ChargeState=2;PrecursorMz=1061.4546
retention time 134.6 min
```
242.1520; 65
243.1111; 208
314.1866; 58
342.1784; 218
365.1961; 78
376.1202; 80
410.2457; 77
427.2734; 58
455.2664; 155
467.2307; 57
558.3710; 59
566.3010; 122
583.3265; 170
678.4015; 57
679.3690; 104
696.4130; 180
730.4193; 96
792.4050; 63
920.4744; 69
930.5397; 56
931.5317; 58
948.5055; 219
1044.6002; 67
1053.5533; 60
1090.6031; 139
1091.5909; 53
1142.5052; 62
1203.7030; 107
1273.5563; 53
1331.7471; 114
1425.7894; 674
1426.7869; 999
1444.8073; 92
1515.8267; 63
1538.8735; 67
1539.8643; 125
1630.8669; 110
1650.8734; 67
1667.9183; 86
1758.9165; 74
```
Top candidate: MEDLTMQMFNMEDDMLK
Assignment confidence: possible
Alternatives: none found
Neutral mass: 2120.895 Da
Ions assigned: 1142.5052: y9; 376.1202: b3

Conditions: The sample derives from Homo sapiens. Urea lysis, FASP trypsin digestion; nanoLC (EASY nLC 1200, 30 cm C18, 150 min gradient) on Q Exactive HF-X, data-dependent acquisition, HCD top 60. The digesting enzyme was trypsin. Fragmentation | HCD.